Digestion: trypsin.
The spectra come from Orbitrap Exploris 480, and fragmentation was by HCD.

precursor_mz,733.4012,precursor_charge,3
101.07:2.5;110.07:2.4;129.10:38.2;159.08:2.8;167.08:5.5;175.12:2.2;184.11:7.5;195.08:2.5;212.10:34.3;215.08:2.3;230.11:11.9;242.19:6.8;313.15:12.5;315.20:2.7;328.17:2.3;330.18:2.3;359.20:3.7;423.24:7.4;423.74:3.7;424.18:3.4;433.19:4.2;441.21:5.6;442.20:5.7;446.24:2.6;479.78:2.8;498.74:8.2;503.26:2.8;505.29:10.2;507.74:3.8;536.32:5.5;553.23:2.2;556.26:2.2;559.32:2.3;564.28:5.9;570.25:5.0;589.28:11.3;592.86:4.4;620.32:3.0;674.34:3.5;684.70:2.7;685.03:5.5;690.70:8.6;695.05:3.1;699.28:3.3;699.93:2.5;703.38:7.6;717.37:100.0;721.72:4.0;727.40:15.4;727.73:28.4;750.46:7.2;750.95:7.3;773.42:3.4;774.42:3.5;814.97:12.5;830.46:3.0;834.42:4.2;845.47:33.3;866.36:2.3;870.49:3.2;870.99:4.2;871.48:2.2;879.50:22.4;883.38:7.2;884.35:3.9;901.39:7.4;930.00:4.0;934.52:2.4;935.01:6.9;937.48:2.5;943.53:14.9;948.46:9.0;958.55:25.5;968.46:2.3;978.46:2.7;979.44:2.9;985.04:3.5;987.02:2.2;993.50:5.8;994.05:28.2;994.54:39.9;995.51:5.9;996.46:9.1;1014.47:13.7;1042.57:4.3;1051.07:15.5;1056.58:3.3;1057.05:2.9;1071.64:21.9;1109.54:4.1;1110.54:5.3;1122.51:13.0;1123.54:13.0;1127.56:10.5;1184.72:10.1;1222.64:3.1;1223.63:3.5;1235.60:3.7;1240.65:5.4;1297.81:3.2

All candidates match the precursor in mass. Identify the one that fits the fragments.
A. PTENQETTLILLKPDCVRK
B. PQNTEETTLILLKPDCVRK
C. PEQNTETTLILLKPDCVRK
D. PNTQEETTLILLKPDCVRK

Best fit: D
Matches among the b and y ions: 22 for A, 24 for B, 21 for C and 26 for D.

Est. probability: 0.99
Assigned peaks: 505.29 is y4+, 620.32 is y5+, 717.37 is y6+, 845.47 is y7+, 958.55 is y8+, 479.78 is y8++, 1071.64 is y9+, 536.32 is y9++, 1184.72 is y10+, 592.86 is y10++, 1297.81 is y11+, 699.93 is y12++, 750.46 is y13++, 814.97 is y14++, 879.50 is y15++, 943.53 is y16++, 994.05 is y17++, 1051.07 is y18++, 212.10 is b2+, 313.15 is b3+, 441.21 is b4+, 570.25 is b5+, 901.39 is b8+, 1014.47 is b9+, 1127.56 is b10+, 1240.65 is b11+, 129.10 is y1-H2O+, 870.49 is y15-H2O++, 870.99 is y15-NH3++, 934.52 is y16-H2O++, 935.01 is y16-NH3++, 985.04 is y17-H2O++, 195.08 is b2-NH3+, 424.18 is b4-NH3+, 553.23 is b5-NH3+, 883.38 is b8-H2O+, 996.46 is b9-H2O+, 1109.54 is b10-H2O+, 1110.54 is b10-NH3+, 1222.64 is b11-H2O+, 184.11 is a2+, 727.40 is prec-H2O+++, 727.73 is prec-NH3+++, 230.11 is internal TQ, 242.19 is internal LK, 101.07 is imm(Q)